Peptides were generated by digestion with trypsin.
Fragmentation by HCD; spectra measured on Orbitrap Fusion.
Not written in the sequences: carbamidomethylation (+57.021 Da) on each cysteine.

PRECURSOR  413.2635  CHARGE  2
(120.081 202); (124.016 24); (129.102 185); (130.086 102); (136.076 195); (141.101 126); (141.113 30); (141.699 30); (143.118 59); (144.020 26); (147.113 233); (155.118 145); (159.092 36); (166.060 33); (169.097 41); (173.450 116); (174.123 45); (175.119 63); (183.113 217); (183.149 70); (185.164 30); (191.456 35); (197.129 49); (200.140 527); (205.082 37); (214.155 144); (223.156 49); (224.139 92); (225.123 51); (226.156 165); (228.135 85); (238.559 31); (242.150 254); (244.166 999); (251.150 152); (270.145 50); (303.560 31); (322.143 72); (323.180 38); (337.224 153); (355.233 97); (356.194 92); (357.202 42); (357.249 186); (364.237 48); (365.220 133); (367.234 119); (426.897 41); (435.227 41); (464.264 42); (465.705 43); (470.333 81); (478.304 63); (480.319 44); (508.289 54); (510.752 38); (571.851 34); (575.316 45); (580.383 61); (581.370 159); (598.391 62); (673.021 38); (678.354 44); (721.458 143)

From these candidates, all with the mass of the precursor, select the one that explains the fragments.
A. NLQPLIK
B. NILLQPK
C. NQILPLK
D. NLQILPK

The answer is D, NLQILPK. How many b and y ions does each candidate match? 5 for A, 4 for B, 4 for C and 7 for D.

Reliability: 0.98
Fragment matches: 129.102: y1-H2O | 130.086: y1-NH3 | 147.113: y1 | 200.140: a2 | 226.156: y2-H2O | 228.135: b2 | 244.166: y2 | 355.233: internal LQI | 356.194: b3 | 357.249: y3 | 470.333: y4 | 581.370: y5-NH3 | 598.391: y5